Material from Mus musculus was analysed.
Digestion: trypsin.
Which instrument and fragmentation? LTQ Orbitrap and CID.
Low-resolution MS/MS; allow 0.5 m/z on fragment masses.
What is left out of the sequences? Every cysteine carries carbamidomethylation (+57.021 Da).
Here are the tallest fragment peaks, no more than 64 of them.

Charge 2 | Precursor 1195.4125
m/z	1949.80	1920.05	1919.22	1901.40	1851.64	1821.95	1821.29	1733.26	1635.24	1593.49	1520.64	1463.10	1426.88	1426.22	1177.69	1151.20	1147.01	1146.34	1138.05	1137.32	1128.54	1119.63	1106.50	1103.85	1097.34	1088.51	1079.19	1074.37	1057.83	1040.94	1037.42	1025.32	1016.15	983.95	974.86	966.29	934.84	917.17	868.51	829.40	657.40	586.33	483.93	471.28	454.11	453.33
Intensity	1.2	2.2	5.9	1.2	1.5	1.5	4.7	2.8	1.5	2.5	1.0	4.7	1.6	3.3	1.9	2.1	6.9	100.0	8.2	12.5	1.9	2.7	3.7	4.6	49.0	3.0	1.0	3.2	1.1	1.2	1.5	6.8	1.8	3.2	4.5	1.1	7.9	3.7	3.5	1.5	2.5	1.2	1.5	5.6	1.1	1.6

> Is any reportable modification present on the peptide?
The answer is yes: phosphorylation on T3 and phosphorylation on S7.

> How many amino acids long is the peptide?
Peptide length = 20 residues.

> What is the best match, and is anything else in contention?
{"IET(ph)DEES(ph)CDNAHGDADQPAR": 0.99}

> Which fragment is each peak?
1146.34 precursor-H3PO4(2+), 934.84 y17-H3PO4(2+), 1025.32 y18-H3PO4(2+), 471.28 y4, 1821.29 b16-H3PO4, 974.86 y17-H2O(2+), 917.17 y16-H2O(2+), 1074.37 y18(2+), 983.95 y17(2+), 1733.26 b14, 657.40 y6, 1593.49 y14, 829.40 y8, 966.29 y9

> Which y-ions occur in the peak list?
y4, y6, y8, y9, y14, y17 and y18.

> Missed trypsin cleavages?
None present.